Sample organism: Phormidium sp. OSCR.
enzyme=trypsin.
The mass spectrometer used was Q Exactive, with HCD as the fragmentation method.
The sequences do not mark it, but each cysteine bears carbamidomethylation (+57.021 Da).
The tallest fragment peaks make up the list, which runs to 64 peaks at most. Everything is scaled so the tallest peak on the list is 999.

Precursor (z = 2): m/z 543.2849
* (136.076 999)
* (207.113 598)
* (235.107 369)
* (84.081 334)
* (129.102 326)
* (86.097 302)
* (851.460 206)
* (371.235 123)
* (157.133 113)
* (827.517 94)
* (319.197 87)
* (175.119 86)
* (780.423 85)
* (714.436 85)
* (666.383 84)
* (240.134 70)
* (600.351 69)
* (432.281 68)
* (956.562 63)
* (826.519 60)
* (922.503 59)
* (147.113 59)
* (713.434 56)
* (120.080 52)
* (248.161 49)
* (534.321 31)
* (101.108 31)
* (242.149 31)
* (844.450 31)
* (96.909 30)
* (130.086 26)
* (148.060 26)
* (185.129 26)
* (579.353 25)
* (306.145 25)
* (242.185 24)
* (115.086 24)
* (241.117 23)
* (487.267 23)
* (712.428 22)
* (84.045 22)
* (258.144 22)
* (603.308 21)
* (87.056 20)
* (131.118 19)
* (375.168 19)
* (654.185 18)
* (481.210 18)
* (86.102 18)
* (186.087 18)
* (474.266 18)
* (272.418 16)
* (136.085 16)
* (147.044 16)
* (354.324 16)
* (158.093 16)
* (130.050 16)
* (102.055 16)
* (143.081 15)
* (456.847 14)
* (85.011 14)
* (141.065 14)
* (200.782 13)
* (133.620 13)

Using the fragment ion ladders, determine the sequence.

The precursor sits at m/z 543.2849 with charge 2+, so the neutral mass is 1084.555 Da.

The y series goes from the C-terminus, and its starting value is water plus a proton (19.018):
y1 147.113: +128.095 = K
y2 248.161: +101.048 = T
y3 319.197: +71.036 = A
y4 432.281: +113.084 = L/I
y5 579.353: +147.072 = F
y6 666.383: +87.030 = S
y7 780.423: +114.040 = N
y8 851.460: +71.037 = A
y9 922.503: +71.043 = A
Last y ion to whole peptide (MH+): 163.06 = Y

For the b series, read from the N-terminus and start from a proton (1.007):
b2 235.107: +234.100 = a gap that could be A + Y, or F + S, or H + P
b3 306.145: +71.038 = A

Result: YAANSFLATK, 1084.555 Da (calculated). The mass differences alone cannot distinguish L from I.

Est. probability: 0.99
Peak annotations: 84.08 Imm-K-NH3, 86.10 Imm-L/I, 87.06 Imm-N, 101.11 Imm-K, 115.09 int(AA-CO), 120.08 Imm-F, 129.10 y1-H2O+, 130.09 y1-NH3+, 136.08 Imm-Y, 143.08 int(AA), 147.11 y1+, 157.13 int(LA-CO), 158.09 int(AN-CO), 185.13 int(LA), 186.09 int(AN), 207.11 a2+, 235.11 b2+, 248.16 y2+, 306.15 b3+, 319.20 y3+, 432.28 y4+, 579.35 y5+, 666.38 y6+, 780.42 y7+, 851.46 y8+, 922.50 y9+